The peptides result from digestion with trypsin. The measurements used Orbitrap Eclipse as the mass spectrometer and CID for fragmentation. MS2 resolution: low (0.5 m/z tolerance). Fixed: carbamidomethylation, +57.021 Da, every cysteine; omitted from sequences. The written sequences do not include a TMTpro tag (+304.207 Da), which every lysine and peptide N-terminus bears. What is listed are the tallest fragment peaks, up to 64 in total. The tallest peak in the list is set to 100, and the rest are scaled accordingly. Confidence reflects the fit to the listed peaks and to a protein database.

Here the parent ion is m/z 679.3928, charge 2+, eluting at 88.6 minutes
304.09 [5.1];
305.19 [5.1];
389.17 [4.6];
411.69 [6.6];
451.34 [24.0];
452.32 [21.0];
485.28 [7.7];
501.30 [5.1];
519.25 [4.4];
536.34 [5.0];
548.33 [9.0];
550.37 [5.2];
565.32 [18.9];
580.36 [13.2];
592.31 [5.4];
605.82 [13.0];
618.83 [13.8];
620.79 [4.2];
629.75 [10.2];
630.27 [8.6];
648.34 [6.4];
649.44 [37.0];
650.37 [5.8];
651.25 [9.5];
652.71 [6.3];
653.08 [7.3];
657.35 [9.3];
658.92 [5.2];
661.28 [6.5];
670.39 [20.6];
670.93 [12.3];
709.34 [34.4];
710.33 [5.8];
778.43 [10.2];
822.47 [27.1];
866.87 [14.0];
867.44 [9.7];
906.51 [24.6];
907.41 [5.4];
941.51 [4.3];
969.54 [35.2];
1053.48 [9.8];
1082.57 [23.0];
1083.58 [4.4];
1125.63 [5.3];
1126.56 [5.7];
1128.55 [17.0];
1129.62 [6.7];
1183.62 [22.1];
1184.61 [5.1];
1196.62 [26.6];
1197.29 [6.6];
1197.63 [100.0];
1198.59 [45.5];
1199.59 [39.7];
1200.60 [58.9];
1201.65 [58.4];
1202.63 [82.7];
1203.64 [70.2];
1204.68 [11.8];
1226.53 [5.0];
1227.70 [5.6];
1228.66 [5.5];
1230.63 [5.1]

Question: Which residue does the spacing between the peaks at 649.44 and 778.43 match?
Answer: Difference 128.99, in line with glutamate (E) (residue mass 129.04).

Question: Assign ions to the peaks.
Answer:
m/z 649.44: y5
m/z 969.54: b5
m/z 709.34: b3
m/z 822.47: b4
m/z 906.51: y7
m/z 1082.57: b6
m/z 1183.62: b7
m/z 452.32: b1
m/z 670.39: prec-H2O²⁺
m/z 580.36: b2
m/z 778.43: y6
m/z 650.37: y5 isotope
m/z 710.33: b3 isotope
m/z 907.41: y7 isotope
m/z 1184.61: b7 isotope
m/z 536.34: y4
m/z 389.17: y3
m/z 1083.58: b6 isotope
m/z 519.25: y4-NH3
m/z 941.51: a5

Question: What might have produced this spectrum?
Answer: FQELFLTR 99%

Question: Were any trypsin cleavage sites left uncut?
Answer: There are none.

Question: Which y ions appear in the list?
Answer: y3, y4, y5, y6 and y7.

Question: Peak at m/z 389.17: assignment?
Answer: The ion y3 accounts for m/z 389.17: the last 3 residues (LTR), charge 1+.

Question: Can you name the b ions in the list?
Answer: b1, b2, b3, b4, b5, b6 and b7.